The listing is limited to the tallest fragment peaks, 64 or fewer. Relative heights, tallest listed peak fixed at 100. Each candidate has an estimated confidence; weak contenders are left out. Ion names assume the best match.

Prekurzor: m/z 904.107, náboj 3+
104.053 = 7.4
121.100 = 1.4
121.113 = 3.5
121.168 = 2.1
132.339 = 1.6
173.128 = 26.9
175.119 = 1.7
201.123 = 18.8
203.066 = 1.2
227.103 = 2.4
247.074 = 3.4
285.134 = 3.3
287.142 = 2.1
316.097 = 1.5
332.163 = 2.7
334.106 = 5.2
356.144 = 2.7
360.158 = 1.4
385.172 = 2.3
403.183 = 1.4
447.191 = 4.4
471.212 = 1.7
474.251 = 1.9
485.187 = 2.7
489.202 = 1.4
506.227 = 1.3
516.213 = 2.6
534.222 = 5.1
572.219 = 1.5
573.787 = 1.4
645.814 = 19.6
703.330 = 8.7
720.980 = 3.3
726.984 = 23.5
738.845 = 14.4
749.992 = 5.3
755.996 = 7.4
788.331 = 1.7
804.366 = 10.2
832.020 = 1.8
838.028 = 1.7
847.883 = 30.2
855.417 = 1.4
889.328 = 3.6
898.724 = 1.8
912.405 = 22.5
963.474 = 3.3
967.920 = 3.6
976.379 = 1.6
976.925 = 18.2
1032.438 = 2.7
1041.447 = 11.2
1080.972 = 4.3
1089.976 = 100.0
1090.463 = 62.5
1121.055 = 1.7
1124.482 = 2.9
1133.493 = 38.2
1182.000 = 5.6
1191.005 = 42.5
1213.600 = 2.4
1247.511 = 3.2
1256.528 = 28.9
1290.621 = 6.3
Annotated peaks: y16^2 963.474, y20^2 1213.600, b2 285.134, b3 471.212, b3-H2O^2 227.103
Candidate sequences:
- FHWAKDPQSRPADFYKPDYDVK: 0.60
Probably mixed in: SLMDSPEEESMADGSSSSSAPRPAMR [z=3] - y1 175.119, b2 201.123, b3 332.163, b4 447.191, y4 474.251, b5 534.222, y13 1290.621

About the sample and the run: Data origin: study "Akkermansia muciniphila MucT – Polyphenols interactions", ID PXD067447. The sample comes from Akkermansia muciniphila ATCC BAA-835. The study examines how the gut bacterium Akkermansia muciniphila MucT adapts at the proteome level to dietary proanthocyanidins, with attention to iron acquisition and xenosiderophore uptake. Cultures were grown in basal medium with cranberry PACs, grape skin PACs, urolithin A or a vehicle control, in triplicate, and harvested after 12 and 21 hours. Experimental condition: strain: MucT (ATCC BAA-835); material: cells; medium: basal medium; treatment: vehicle control; time: 12 h. Proteins were subjected to digestion with trypsin. MS/MS on Orbitrap Exploris 480, fragmentation by HCD.